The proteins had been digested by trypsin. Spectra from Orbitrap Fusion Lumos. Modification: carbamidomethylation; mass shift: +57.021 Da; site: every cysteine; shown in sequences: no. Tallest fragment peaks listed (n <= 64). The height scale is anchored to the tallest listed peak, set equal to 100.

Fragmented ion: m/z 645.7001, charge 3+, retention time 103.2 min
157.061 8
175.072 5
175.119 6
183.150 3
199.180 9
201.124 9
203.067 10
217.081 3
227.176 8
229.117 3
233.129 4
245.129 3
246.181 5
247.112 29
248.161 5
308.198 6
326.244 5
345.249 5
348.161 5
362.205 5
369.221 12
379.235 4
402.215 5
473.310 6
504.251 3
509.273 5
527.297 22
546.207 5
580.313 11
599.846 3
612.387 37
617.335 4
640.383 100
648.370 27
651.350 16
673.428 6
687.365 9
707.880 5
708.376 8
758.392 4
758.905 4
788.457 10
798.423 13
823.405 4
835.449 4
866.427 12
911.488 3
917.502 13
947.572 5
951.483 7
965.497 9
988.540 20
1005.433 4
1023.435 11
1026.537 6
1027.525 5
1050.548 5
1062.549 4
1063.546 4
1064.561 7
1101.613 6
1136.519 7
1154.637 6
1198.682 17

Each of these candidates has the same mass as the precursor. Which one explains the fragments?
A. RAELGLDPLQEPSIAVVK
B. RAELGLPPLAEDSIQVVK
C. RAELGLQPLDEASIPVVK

Answer: B

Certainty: high, 99%
Peaks accounted for: b6 640.383 | a6 612.387 | y12^2 648.370 | b5 527.297 | y9 988.540 | y11 1198.682 | y8 917.502 | b7^2 369.221 | int DS 203.067 | y7 788.457 | int SI 201.124 | y10 1101.613 | y4 473.310 | int LPP 308.198 | y6 673.428 | y2 246.181 | y3 345.249 | int DS-CO 175.072 | b9 947.572 | int PPLA 379.235 | y11^2 599.846